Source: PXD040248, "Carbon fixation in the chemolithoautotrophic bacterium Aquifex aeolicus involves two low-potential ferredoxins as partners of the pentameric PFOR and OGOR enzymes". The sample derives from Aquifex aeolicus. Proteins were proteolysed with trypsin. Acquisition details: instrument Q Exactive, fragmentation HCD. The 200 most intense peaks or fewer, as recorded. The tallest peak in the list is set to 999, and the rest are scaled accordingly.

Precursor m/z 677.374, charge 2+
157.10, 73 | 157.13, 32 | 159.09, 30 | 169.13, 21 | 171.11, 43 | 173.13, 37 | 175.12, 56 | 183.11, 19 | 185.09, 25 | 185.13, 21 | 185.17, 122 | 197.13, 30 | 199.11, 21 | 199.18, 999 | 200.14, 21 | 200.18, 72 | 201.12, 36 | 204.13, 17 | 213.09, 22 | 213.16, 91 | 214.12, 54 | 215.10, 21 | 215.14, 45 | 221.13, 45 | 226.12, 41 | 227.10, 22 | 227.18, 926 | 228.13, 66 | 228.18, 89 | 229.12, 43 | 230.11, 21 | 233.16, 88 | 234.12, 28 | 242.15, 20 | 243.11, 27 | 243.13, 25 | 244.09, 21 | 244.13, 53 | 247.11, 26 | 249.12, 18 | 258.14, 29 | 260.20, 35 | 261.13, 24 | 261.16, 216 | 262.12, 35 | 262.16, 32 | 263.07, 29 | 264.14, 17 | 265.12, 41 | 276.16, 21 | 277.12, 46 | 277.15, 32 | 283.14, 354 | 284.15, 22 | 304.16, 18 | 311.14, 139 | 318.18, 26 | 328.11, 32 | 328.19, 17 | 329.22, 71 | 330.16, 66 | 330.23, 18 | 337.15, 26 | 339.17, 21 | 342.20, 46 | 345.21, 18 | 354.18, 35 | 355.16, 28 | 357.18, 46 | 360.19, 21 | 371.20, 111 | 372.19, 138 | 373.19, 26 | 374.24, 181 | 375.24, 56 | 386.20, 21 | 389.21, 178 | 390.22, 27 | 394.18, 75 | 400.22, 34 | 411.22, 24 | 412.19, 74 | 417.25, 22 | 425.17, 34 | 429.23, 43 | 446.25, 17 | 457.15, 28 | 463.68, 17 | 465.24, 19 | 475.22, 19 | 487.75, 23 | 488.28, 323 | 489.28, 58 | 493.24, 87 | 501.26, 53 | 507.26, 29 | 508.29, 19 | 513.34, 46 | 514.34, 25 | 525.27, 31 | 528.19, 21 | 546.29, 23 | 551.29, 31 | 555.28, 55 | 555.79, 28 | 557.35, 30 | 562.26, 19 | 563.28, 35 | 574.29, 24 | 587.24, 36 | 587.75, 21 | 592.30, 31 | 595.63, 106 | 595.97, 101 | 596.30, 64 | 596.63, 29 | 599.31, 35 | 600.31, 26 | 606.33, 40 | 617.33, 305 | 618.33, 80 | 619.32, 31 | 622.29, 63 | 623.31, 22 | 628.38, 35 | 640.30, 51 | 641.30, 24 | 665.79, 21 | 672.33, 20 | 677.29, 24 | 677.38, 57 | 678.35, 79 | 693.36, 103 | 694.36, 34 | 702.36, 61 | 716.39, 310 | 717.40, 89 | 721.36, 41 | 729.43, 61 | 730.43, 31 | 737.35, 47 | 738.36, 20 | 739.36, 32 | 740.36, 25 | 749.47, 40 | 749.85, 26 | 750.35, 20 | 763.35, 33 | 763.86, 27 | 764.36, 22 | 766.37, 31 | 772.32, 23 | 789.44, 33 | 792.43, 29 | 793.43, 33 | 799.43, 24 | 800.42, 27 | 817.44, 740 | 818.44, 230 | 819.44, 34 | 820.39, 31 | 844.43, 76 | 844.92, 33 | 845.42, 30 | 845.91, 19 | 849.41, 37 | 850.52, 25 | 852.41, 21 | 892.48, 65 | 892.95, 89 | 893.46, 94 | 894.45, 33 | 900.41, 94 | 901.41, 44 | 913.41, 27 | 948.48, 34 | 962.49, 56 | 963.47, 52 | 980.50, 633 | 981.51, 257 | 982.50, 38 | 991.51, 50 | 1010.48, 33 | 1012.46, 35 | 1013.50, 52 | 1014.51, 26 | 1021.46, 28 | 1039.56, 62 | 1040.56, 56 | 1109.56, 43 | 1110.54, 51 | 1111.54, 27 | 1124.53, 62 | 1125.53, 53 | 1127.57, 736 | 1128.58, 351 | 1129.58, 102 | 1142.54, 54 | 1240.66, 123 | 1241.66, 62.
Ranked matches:
1. ILFYTVEVQNK | 99%
Modified residues: none; Formula: C64H100N14O18; Calculated monoisotopic mass: 1352.7340 Da; Matched intensity: 64%; Bond coverage: 9 of 10; Species: Aquifex aeolicus; Measured neutral mass: 1352.733 Da; Order not fixed by the main ion series: N10-K11
Peaks accounted for:
m/z 261.16: y2 +NK
m/z 389.21: y3 +Q
m/z 488.28: y4 +V
m/z 617.33: y5 +E
m/z 716.39: y6 +V
m/z 817.44: y7 +T
m/z 980.50: y8 +Y
m/z 1127.57: y9 +F
m/z 1240.66: y10 +L
m/z 227.18: b2 +IL
m/z 374.24: b3 +F
m/z 244.13: y2-17
m/z 371.20: y3-18
m/z 372.19: y3-17
m/z 599.31: y5-18
m/z 799.43: y7-18
m/z 400.22: y7-18^2
m/z 962.49: y8-18
m/z 963.47: y8-17
m/z 1109.56: y9-18
m/z 1110.54: y9-17
m/z 555.28: y9-18^2
m/z 199.18: a2
m/z 173.13: internal TV-28
m/z 183.11: internal TV-18
m/z 200.14: internal VQ-28
m/z 201.12: internal TV
m/z 228.13: internal VQ
m/z 229.12: internal VE
m/z 243.11: internal QN
m/z 247.11: internal YT-18
m/z 265.12: internal YT
m/z 283.14: internal FY-28
m/z 311.14: internal FY
m/z 328.19: internal VEV
m/z 330.16: internal TVE
m/z 339.17: internal EVQ-18
m/z 357.18: internal EVQ
m/z 394.18: internal FYT-18
m/z 412.19: internal FYT
m/z 429.23: internal TVEV
m/z 525.27: internal LFYT
m/z 200.18: a2 13C
m/z 228.18: b2 13C
m/z 262.16: y2 13C
m/z 284.15: internal FY-28 13C
m/z 373.19: y3-17 13C
m/z 375.24: b3 13C
m/z 390.22: y3 13C
m/z 489.28: y4 13C
m/z 555.79: y9-18^2 13C
m/z 618.33: y5 13C
m/z 717.40: y6 13C
m/z 818.44: y7 13C
m/z 819.44: y7 13C2
m/z 981.51: y8 13C
m/z 982.50: y8 13C2
m/z 1111.54: y9-17 13C
m/z 1128.58: y9 13C
m/z 1129.58: y9 13C2
m/z 1241.66: y10 13C